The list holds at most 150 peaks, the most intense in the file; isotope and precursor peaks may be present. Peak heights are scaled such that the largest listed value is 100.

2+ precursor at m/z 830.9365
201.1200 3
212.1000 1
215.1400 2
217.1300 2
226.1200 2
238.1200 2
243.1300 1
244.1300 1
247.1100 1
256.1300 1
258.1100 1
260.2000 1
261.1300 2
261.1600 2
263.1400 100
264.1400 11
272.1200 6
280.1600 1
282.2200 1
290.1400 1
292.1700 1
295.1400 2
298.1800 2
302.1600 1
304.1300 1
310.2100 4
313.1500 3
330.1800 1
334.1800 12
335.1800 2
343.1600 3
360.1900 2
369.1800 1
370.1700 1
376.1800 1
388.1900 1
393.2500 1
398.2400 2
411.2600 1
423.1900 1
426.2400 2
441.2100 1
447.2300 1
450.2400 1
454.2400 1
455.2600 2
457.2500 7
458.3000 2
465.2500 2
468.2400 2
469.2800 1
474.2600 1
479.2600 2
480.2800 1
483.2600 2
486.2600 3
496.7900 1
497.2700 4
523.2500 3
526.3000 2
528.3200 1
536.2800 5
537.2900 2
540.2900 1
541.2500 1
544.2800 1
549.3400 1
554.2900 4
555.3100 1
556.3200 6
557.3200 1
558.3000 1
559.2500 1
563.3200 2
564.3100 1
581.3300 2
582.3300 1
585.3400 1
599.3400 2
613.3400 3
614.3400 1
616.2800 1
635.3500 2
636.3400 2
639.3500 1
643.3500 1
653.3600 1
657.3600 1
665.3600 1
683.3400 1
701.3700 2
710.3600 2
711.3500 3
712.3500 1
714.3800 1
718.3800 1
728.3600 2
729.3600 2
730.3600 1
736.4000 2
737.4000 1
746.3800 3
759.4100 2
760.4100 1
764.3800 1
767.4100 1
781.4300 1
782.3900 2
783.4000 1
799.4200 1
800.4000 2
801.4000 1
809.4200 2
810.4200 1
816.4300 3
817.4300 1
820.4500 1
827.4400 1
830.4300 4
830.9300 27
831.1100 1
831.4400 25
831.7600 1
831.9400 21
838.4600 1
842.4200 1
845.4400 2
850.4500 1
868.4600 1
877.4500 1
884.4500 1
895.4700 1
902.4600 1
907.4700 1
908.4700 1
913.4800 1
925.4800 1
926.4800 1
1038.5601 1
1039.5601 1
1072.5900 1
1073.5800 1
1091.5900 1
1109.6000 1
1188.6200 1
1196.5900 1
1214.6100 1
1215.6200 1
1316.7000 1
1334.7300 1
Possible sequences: {"STTPVIM[Oxidation]VGPGTGIAPF": "99%"}
Mods: oxidation on M7 | Monoisotopic mass: 1659.8542 Da | Precursor error: +2.6 ppm | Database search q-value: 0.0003 | Source protein: NADPH--cytochrome P450 reductase (Por, P00388) | Residues: 524-540 | Cleavage: one end was not made by the enzyme | Order not shown by the fragments: S1-T3, P4-V5, P10-G13, P16-F17
Fragment annotation:
263.1400 → y2
334.1800 → y3
457.2500 → internal PVIM[Oxidation]
556.3200 → internal PVIM[Oxidation]V
272.1200 → b3-H2O
816.4300 → y9
486.2600 → b5
613.3400 → internal PVIM[Oxidation]VG
313.1500 → internal GPGT
746.3800 → b7
426.2400 → internal PGTGI
759.4100 → y8
728.3600 → b7-H2O
581.3300 → b6-H2O
261.1300 → internal IM[Oxidation]
298.1800 → internal TPV
599.3400 → b6
468.2400 → b5-H2O
845.4400 → b8
335.1800 → y3 13C
238.1200 → internal PGT-H2O
817.4300 → y9 13C
1196.5900 → b13-H2O
582.3300 → b6-H2O 13C
827.4400 → b8-H2O
256.1300 → internal PGT
1214.6100 → b13
247.1100 → internal M[Oxidation]V
411.2600 → internal TPVI
718.3800 → a7
760.4100 → y8 13C
902.4600 → b9
557.3200 → internal PVIM[Oxidation]V 13C
884.4500 → b9-H2O
369.1800 → b4-H2O
290.1400 → b3
1215.6200 → b13 13C
614.3400 → internal PVIM[Oxidation]VG 13C
1334.7300 → b15-CH4SO

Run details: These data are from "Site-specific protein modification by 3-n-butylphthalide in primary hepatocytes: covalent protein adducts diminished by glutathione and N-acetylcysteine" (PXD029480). The origin of the sample is Rattus norvegicus. Protease for the digest: trypsin. Mass spectrometer: Q Exactive HF-X.